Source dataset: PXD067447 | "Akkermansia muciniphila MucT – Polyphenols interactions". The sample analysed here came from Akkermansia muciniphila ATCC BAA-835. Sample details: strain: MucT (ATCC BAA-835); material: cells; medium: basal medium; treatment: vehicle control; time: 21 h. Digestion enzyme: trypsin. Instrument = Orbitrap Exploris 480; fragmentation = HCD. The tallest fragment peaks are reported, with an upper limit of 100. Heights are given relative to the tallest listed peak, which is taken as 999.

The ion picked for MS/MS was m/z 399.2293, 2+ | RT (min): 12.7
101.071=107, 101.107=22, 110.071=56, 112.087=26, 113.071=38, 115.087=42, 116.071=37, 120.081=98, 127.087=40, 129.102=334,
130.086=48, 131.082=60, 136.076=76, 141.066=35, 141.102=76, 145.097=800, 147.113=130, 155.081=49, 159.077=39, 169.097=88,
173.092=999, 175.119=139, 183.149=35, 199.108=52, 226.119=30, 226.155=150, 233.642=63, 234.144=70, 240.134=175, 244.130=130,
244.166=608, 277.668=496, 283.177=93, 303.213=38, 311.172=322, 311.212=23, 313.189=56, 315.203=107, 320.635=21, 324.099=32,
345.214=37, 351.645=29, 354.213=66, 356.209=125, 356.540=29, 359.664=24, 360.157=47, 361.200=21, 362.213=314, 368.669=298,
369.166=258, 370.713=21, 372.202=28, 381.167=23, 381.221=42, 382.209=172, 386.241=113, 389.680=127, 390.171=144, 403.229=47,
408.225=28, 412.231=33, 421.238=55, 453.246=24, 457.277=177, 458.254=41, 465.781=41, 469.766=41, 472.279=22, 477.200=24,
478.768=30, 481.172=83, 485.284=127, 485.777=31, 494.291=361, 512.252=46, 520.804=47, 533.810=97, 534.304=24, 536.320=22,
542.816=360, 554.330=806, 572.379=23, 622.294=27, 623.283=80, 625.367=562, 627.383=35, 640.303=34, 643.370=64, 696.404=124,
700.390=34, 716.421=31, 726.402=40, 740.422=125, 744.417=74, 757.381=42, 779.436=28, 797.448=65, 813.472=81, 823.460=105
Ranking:
  TAAPAAAPK: 0.99
Theoretical neutral mass: 796.4443 Da
Mass error: -0.3 ppm
Intensity explained: 55%
Protein: Uncharacterized protein (Amuc_0126, B2ULS6)
Neutral mass: 796.444 Da
Residues the ladder does not order: none
Peak identities: b2 = 173.092; y6 = 554.330; a2 = 145.097; y2 = 244.166; y7 = 625.367; y6²⁺ = 277.668; y1-H2O = 129.102; int AAPA = 311.172; y5 = 457.277; int AAP = 240.134; y2-H2O = 226.155; b3 = 244.130; y1 = 147.113; y8 = 696.404; y4 = 386.241; y3 = 315.203; int AP = 169.097; int AP-CO = 141.102; p = 797.448; y7²⁺ = 313.189; b2-H2O = 155.081; y1-NH3 = 130.086; b3-H2O = 226.119; int PAAAP = 408.225; Imm-K = 101.107